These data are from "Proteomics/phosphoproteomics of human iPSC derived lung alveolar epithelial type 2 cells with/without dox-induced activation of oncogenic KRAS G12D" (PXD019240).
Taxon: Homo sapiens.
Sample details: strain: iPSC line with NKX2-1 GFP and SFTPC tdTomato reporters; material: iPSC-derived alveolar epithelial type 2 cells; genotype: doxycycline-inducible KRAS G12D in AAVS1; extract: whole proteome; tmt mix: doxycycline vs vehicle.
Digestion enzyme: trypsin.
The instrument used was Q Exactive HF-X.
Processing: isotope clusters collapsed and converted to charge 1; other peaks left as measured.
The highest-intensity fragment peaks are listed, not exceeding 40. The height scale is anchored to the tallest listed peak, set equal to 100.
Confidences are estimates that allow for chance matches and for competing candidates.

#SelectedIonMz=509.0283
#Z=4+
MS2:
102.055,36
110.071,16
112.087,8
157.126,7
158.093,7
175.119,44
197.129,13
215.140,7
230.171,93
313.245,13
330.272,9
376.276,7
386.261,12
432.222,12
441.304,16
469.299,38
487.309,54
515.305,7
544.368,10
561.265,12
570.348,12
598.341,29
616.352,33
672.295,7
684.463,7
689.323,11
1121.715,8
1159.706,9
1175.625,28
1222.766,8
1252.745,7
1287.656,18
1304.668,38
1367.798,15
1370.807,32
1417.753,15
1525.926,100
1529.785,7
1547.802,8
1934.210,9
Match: EK[+229.1629]ELEK[+229.1629]EQEQER [0.99]
Modifications: a TMT 6/10/11-plex tag on K2 and a TMT 6/10/11-plex tag on K6
Explained intensity: 57%
Bonds covered: 8 of 11
Species: Homo sapiens
Assigned peaks: 102.055 = a(1) | 112.087 = imm(R-NH3) | 158.093 = y(1)-NH3 | 175.119 = y(1) | 230.171 = intact tag | 432.222 = y(3) | 469.299 = b(2)-H2O | 487.309 = b(2) | 561.265 = y(4) | 598.341 = b(3)-H2O | 616.352 = b(3) | 672.295 = y(5)-NH3 | 689.323 = y(5) | 1175.625 = y(7) | 1304.668 = y(8) | 1417.753 = y(9)